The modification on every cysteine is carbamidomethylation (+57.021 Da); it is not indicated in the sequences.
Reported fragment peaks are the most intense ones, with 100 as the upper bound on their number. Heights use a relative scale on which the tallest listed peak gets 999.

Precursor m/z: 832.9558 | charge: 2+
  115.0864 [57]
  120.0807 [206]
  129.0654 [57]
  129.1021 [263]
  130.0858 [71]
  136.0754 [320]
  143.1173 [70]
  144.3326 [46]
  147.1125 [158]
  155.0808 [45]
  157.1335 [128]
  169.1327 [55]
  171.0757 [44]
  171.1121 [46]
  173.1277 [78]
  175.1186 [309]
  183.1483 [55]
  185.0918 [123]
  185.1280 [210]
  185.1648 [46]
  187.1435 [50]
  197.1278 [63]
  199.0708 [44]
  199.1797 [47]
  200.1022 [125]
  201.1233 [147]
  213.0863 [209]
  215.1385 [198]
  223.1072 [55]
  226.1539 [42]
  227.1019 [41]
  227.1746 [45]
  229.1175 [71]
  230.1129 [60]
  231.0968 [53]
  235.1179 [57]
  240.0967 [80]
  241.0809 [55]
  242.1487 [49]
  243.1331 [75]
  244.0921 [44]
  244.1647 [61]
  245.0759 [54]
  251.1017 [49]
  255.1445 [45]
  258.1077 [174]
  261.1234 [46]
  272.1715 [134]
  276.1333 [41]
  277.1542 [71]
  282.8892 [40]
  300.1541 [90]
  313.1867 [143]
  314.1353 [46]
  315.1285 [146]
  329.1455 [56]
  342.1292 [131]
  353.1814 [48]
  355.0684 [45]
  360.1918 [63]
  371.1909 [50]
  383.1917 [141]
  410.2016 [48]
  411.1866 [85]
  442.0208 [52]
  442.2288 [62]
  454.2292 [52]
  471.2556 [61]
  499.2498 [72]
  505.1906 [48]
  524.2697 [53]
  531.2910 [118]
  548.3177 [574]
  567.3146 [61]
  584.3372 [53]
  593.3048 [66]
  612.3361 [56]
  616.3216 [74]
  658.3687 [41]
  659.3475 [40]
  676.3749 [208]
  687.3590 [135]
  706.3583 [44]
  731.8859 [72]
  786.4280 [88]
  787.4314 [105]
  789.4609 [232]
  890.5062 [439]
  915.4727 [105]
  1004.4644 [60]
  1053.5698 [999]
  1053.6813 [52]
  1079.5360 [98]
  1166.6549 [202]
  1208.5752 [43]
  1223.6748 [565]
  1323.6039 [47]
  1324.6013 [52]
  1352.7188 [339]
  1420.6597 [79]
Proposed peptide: LAQEGIYTLQPYIR - 99%
Modified residues: none
Elemental formula: C77H121N19O22
Theoretical neutral mass: 1663.8934 Da
Precursor mass error: +2.2 ppm
Bonds covered: 10 of 13
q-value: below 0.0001
From protein: tRNA (cytosine(34)-C(5))-methyltransferase (NSUN2, A0A671UYM9)
Organism: Sparus aurata
Order taken from the database: L1-A2, P11-I13
Fragment ions: Imm-Y 136.0754, internal GI-CO 143.1173, a2 157.1335, internal GI 171.1121, y1 175.1186, b2 185.1280, internal TL-CO 187.1435, internal TL-H2O 197.1278, internal AQ 200.1022, internal TL 215.1385, internal QE-CO 230.1129, internal QE-H2O 240.0967, internal LQ 242.1487, internal QE 258.1077, internal PY 261.1234, internal IY 277.1542, internal EGI 300.1541, b3 313.1867, internal QEG 315.1285, internal AQE 329.1455, b4 442.2288, a5 471.2556, b5 499.2498, y4-NH3 531.2910, y4 548.3177, a6 584.3372, b6 612.3361, y5-NH3 659.3475, y5 676.3749, y12-H2O++ 731.8859, y6 789.4609, y7 890.5062, y8 1053.5698, y9 1166.6549, y10 1223.6748, y11 1352.7188

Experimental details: The analysed material came from Sparus aurata. Sample conditions: material: skin mucus; treatment: hypoxia. The proteins underwent trypsin digestion. Instrument = Q Exactive.